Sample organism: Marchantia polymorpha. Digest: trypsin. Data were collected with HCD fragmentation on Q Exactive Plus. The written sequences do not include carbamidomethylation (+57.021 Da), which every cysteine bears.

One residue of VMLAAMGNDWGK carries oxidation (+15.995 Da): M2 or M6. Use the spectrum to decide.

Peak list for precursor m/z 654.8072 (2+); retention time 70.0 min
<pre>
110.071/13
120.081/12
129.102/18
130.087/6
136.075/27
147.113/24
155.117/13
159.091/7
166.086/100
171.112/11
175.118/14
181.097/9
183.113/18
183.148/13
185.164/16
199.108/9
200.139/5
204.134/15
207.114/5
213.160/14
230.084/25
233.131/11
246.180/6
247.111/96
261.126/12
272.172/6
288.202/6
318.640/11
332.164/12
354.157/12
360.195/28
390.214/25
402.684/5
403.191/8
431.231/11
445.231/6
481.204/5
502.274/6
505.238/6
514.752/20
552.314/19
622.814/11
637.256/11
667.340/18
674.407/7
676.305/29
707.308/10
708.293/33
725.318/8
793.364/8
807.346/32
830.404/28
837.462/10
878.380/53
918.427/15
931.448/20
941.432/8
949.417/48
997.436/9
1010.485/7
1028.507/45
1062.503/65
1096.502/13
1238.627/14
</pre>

Localized to M2: VM[Oxidation]LAAMGNDWGK. Agreement with b2 at 247.111, y8 at 878.380 and y10 at 1062.503 is found for M2 but not for M6.

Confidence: very strong
Peaks accounted for:
  129.10 y1-H2O
  130.09 y1-NH3
  147.11 y1
  159.09 imm(W)
  183.11 b2-CH4SO
  204.13 y2
  247.11 b2
  332.16 int(M[Oxidation]LA)
  360.20 b3
  390.21 y3
  431.23 b4
  502.27 b5
  505.24 y4
  676.31 y6
  807.35 y7
  878.38 y8
  949.42 y9
  1062.50 y10